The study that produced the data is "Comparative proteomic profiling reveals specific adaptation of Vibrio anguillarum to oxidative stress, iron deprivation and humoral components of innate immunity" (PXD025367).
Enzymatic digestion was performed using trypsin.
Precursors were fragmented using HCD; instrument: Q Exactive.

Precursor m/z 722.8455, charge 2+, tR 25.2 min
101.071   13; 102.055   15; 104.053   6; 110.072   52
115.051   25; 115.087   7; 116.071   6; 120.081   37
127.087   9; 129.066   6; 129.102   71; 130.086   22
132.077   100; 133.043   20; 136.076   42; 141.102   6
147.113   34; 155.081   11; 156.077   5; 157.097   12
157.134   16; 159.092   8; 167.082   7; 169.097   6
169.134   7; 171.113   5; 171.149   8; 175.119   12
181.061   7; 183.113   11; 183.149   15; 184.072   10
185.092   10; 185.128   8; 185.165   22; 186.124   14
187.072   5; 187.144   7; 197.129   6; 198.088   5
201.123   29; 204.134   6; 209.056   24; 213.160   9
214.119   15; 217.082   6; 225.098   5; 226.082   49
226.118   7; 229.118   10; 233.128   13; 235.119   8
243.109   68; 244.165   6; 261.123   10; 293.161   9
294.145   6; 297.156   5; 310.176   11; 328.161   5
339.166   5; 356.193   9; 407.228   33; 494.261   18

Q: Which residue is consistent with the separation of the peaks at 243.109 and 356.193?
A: gap=113.084; residue=leucine or isoleucine (L/I); residue mass=113.084

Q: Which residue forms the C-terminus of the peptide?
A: Lysine [K].

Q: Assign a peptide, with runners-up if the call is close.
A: {"NQIDYTCISPYK": "99%"}

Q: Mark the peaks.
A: 101.071 imm. Q, 129.102 y1-H2O, 130.086 y1-NH3, 136.076 imm. Y, 147.113 y1, 225.098 b2-H2O, 226.082 b2-NH3, 243.109 b2, 310.176 y2, 339.166 b3-NH3, 356.193 b3, 407.228 y3, 494.261 y4

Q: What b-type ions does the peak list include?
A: b2 and b3.